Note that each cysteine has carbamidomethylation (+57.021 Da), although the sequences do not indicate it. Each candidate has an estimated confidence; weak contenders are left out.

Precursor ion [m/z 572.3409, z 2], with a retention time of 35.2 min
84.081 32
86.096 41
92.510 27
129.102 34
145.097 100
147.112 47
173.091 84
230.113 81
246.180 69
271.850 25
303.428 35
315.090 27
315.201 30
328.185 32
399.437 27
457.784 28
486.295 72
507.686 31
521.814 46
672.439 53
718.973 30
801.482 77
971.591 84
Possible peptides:
- TAGLEAVKQVK (very strong)
Mods: none; Monoisotopic mass: 1142.6659 Da; Matched intensity: 76%; Backbone bonds with an ion: 7 of 10; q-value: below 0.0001; Protein: Enoyl-CoA hydratase/3-hydroxyacyl-CoA dehydrogenase (BATR1942_14340, A0ABM5M0Z0); Protein's organism: Bacillus atrophaeus; Stretches of unproven order: A6-Q9
Matched peaks:
ion	m/z
imm. K-NH3	84.081
imm. L/I	86.096
y1-H2O	129.102
a2	145.097
y1	147.112
b2	173.091
b3	230.113
y2	246.180
y8²⁺	457.784
y9²⁺	486.295
y10²⁺	521.814
y6	672.439
y7	801.482
y9	971.591

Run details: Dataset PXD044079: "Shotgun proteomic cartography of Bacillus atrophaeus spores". The origin of the sample is Bacillus atrophaeus ATCC 9372. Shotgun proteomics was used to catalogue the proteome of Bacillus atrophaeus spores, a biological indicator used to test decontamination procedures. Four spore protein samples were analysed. Recorded for this sample: strain: ATCC 9372; material: spores; extract: SDS-PAGE single band, trypsin digest. Digested with trypsin. The data come from Q Exactive HF.